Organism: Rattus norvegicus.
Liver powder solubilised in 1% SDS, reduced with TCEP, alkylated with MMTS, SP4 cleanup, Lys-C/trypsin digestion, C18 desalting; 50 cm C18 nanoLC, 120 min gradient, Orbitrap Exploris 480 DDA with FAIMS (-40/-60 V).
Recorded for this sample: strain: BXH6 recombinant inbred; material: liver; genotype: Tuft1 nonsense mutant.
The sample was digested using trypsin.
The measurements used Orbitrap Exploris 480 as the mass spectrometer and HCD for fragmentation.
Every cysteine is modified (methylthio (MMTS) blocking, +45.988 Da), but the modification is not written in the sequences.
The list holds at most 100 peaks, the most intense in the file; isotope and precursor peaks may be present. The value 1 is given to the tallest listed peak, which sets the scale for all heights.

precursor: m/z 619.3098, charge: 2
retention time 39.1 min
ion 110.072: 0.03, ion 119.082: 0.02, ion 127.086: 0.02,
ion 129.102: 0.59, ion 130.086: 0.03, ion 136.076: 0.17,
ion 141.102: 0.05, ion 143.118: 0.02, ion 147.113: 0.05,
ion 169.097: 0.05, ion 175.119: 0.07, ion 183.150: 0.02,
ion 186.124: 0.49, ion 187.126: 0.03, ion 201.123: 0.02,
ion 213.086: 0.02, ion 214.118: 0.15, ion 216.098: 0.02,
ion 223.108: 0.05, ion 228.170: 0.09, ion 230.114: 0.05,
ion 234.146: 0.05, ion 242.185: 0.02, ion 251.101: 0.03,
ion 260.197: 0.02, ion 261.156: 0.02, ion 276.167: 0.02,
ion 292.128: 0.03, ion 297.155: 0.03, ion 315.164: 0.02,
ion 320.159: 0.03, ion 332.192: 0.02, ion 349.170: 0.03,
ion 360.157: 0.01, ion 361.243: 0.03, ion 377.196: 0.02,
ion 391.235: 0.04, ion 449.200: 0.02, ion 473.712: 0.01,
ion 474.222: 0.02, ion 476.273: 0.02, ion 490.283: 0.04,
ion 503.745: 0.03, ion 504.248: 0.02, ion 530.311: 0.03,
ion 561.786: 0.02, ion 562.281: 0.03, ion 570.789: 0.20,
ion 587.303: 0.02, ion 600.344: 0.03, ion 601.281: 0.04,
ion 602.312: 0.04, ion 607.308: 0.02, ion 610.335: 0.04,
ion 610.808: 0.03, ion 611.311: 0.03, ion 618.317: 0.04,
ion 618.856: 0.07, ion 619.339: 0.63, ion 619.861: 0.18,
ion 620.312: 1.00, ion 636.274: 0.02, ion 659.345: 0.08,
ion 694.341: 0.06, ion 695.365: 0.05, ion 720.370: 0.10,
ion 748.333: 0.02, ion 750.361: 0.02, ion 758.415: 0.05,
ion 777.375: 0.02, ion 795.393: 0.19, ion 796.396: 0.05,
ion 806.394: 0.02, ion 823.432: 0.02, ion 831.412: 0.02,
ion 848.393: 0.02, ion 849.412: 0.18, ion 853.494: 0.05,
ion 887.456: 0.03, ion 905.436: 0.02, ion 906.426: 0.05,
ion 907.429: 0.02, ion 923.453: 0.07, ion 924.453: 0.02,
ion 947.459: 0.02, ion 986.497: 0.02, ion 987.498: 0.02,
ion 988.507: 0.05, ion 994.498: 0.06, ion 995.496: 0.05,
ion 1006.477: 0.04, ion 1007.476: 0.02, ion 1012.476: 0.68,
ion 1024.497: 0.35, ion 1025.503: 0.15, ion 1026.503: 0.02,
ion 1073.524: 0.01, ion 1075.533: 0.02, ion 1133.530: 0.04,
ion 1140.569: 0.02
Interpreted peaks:
- 147.113: y1+ +K
- 260.197: y2+ +L
- 361.243: y3+ +T
- 476.273: y4+ +D
- 607.308: y5+ +M
- 694.341: y6+ +S
- 795.393: y7+ +T
- 923.453: y8+ +Q
- 1024.497: y9+ +T
- 562.281: y10++ +V
- 214.118: b2+ +NV
- 315.164: b3+ +T
- 129.102: y1-H2O+
- 130.086: y1-NH3+
- 242.185: y2-H2O+
- 777.375: y7-H2O+
- 905.436: y8-H2O+
- 906.426: y8-NH3+
- 1006.477: y9-H2O+
- 503.745: y9-H2O++
- 297.155: b3-H2O+
- 186.124: a2+
- 187.126: a2+ iso1
- 504.248: y9-H2O++ iso1
- 796.396: y7+ iso1
- 907.429: y8-NH3+ iso1
- 924.453: y8+ iso1
- 1007.476: y9-H2O+ iso1
- 1025.503: y9+ iso1
- 1026.503: y9+ iso2
Call: NVTQTSMDTLK
ID confidence: confident
Modifications: none
Monoisotopic mass: 1236.6020 Da
Intensity explained: 34%
Bond coverage: 10 of 10
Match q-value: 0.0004
Neutral mass: 1236.605 Da
Residues the ladder does not order: none